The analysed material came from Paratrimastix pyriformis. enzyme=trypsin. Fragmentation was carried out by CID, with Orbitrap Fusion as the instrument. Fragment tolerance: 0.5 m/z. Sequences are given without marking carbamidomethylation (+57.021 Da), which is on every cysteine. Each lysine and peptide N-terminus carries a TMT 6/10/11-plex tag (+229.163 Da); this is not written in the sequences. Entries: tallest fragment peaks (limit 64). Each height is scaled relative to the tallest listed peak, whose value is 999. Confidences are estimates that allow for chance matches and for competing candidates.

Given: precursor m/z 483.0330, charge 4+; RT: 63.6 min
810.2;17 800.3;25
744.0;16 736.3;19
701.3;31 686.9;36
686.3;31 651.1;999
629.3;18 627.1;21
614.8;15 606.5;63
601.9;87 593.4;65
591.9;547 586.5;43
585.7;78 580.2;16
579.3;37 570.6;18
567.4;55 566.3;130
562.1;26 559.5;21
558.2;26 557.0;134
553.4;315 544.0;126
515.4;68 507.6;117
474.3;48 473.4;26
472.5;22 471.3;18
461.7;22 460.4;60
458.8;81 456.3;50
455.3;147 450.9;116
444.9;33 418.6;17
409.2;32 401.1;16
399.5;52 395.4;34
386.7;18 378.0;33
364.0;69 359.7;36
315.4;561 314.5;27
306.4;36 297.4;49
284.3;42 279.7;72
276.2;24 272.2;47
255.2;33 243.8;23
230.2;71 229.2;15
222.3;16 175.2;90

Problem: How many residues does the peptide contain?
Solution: It has 13 residues.

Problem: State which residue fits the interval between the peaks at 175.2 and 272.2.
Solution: The distance between the peaks is 97.0, which fits the residue mass of proline (P), 97.1.

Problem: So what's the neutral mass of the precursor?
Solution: With 1.00728 as the proton mass, (m/z − 1.00728) × 4 = 1928.103 Da.

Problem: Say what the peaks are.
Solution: 175.2 = y_1, 272.2 = y_2, 315.4 = y_3++, 450.9 = y_6++, 458.8 = b_6++, 507.6 = y_7++, 515.4 = b_7++, 544.0 = b_8++, 553.4 = b_11+++, 557.0 = y_8++, 593.4 = b_9++, 606.5 = y_9++, 651.1 = b_10++, 701.3 = b_4-NH3

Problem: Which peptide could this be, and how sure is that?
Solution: GRDCVVLGVDKPR
Estimated confidence: secure, 99%
Also possible: nothing close

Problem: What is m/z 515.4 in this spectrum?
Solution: Ion b_7++ is the peak at m/z 515.4: the first 7 residues (GRDCVVL), charge 2+.